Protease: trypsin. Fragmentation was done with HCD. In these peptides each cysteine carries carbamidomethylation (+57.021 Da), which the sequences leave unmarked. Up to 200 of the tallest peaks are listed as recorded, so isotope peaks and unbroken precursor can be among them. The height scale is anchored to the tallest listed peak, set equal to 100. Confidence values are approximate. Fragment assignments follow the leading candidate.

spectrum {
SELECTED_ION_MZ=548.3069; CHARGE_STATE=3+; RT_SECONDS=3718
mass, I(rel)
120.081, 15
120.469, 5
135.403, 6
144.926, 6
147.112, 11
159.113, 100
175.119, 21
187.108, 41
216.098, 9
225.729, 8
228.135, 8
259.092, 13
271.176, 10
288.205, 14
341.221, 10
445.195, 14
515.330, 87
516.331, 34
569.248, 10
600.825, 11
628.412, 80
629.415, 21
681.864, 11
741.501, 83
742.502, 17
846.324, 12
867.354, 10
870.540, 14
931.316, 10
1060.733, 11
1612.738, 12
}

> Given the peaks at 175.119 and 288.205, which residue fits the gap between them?
The separation is 113.086, consistent with leucine or isoleucine (L/I) at residue mass 113.084.

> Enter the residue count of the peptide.
Residue count: 14.

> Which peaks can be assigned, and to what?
[(159.113, "a(2)+"), (175.119, "y(1)+"), (187.108, "b(2)+"), (216.098, "int. NT"), (228.135, "int. LN"), (259.092, "int. EE"), (271.176, "y(2)-NH3+"), (288.205, "y(2)+"), (341.221, "int. LLN"), (445.195, "b(4)+"), (515.330, "y(4)+"), (516.331, "y(4)+ isotope"), (628.412, "y(5)+"), (629.415, "y(5)+ isotope"), (741.501, "y(6)+"), (742.502, "y(6)+ isotope"), (870.540, "y(7)+")]

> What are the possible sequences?
SVEELNTELLNLLR
How sure: near certain

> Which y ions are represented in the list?
y1, y2, y4, y5, y6 and y7.

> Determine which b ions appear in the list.
b2 and b4.

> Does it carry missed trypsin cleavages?
The peptide contains none.

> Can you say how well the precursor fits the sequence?
With a calculated m/z of 548.3052, the error comes to +3.1 ppm.